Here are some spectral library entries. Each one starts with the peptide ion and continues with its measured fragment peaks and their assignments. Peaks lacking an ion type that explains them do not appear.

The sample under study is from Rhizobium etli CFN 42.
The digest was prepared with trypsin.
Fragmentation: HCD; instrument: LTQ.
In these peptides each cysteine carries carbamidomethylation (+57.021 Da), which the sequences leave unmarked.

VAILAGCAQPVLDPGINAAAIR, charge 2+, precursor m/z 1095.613
171.113 33 b2
175.120 70 y1
185.129 22 int AI
197.129 11 int PV
242.150 27 int LAG
284.198 116 b3
288.203 24 y2
289.097 34 int AGC
298.213 36 int AIL
310.213 28 int PVL
355.236 103 int ILAG
359.241 30 y3
360.136 57 int CAQ
369.252 43 int AILA
369.287 14 a4
397.283 58 b4
402.182 22 int LAGC
425.240 11 int PVLD
430.280 13 y4
440.326 22 a5
468.319 37 b5
501.316 24 y5
525.341 26 b6
615.365 39 y6
685.373 34 b7
756.412 58 b8
865.494 12 y9-NH3
882.519 999 y9
884.463 59 b9
981.520 13 b10
997.546 134 y10
1110.633 89 y11
1209.698 29 y12
1289.732 23 y13-NH3
1306.754 860 y13
1417.795 68 y14-NH3
1434.810 105 y14
1505.847 81 y15
1665.884 30 y16
1722.908 67 y17
1793.940 30 y18
Estimated confidence: 99%

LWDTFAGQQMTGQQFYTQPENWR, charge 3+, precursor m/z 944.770
120.082 85 imm(F)
136.077 68 imm(Y)
159.093 37 imm(W)
175.120 97 y1
186.088 47 int GQ
230.115 38 int TQ
257.126 62 int QQ
272.177 73 a2
276.136 31 int QF
287.137 41 int TGQ
300.172 108 b2
314.148 57 int GQQ
341.147 29 int PEN
351.173 52 y5++
361.201 73 y2
406.198 39 y6-H2O++
415.199 100 b3
435.188 39 int DTFA
475.244 89 y3
516.252 47 b4
604.289 34 y4
645.307 38 b5-H2O
663.318 46 b5
684.313 57 y5-NH3
701.340 999 y5
716.343 53 b6-H2O
734.355 76 b6
811.387 34 y6-H2O
812.374 51 y6-NH3
829.400 201 y6
919.435 45 b8
930.448 462 y7
1047.494 57 b9
1076.491 43 y8-NH3
1077.487 50 y8-NH3 isotope
1093.512 456 y8
1178.530 55 b10
1240.581 300 y9
1351.616 40 y10-NH3
1368.641 97 y10
1553.720 51 y12
1654.762 30 y13
Estimated confidence: 99%